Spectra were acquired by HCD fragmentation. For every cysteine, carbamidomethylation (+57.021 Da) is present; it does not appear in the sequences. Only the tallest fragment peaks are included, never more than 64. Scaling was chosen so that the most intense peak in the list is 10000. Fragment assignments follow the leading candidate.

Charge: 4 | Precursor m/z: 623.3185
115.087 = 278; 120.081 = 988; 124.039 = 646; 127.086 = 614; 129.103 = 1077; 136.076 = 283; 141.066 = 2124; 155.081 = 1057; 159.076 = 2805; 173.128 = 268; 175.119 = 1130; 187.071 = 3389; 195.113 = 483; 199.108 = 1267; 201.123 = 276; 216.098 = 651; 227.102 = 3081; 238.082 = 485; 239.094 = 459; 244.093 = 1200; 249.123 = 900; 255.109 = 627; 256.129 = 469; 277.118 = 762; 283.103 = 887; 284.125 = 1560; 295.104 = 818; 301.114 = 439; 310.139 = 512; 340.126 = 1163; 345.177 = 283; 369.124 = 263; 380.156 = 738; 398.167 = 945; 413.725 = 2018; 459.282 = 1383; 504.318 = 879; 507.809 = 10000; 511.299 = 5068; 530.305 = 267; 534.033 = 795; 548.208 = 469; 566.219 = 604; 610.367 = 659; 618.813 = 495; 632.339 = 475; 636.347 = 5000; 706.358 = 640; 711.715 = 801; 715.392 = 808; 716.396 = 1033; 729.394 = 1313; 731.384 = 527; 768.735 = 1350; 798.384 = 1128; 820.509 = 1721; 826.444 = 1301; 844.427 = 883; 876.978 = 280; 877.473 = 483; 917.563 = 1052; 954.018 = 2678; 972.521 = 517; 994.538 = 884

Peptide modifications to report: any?
No, there is none to report.

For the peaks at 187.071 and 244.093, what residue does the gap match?
The difference is 57.022, which corresponds to glycine (G), residue mass 57.021.

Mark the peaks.
a2 159.076, y1 175.119, b2 187.071, a3 216.098, b3 244.093, b4-H2O 283.103, int. GPE 284.125, b4 301.114, b5-H2O 340.126, y4 530.305, b7-H2O 566.219, precursor-H2O++++ 618.813, y10++ 636.347, y19+++ 711.715, y6 715.392, y22+++ 768.735, y7 844.427, y15++ 876.978, y15++ M+1 877.473, y17++ 954.018, y8 972.521

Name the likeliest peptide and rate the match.
#1 GEGGGPEPGPANAKWLKEGQNQLR: 0.99

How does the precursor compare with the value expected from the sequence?
The deviation from the calculated m/z of 623.3176 is +1.5 ppm.